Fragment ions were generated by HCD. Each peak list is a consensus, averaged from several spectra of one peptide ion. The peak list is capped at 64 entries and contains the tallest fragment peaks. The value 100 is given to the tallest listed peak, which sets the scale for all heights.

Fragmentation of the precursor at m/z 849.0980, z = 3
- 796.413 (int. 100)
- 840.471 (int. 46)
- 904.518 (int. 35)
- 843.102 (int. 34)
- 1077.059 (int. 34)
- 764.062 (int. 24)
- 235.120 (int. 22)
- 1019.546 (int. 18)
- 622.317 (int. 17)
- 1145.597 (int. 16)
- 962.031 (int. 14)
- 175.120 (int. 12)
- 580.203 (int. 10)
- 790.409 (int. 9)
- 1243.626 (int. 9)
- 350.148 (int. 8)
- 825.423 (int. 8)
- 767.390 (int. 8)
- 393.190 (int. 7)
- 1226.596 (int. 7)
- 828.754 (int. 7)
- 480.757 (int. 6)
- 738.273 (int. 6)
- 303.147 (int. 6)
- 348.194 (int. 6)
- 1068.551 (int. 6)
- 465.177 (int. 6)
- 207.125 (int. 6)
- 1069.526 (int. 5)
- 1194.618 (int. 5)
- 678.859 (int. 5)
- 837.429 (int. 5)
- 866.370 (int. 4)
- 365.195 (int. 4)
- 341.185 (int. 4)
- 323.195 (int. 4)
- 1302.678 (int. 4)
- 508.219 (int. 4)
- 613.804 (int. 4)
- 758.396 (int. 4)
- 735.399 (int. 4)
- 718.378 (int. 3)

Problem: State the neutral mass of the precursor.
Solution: The neutral mass is 2544.272 Da, from (m/z − 1.00728) × 3.

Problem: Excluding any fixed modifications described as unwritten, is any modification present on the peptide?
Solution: No, nothing to report.

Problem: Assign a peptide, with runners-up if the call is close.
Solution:
#1 ASPHDDDKPILLPGEWEVNTRR | 0.99

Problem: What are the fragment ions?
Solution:
y1 +R	175.12
y5++	323.20
y7++ +WE	480.76
y10 +PGE	1243.63
y10++	622.32
y11++ +L	678.86
y12++ +L	735.40
y14++ +PI	840.47
y15++ +K	904.52
y16++ +D	962.03
y17++ +D	1019.55
y18++ +D	1077.06
y19++ +H	1145.60
y19+++	764.06
y20+++ +P	796.41
y21+++ +S	825.42
b4	393.19
b5 +D	508.22
b7 +DD	738.27
b8 +K	866.37
b12	1302.68
y10-NH3	1226.60
y10-NH3++	613.80
y18-NH3++	1068.55
a4	365.20
precursor-H2O+++	843.10
internal PH-CO	207.13
internal PH	235.12
internal DKP	341.19
internal PHD	350.15
internal PHDD	465.18
internal PHDDD	580.20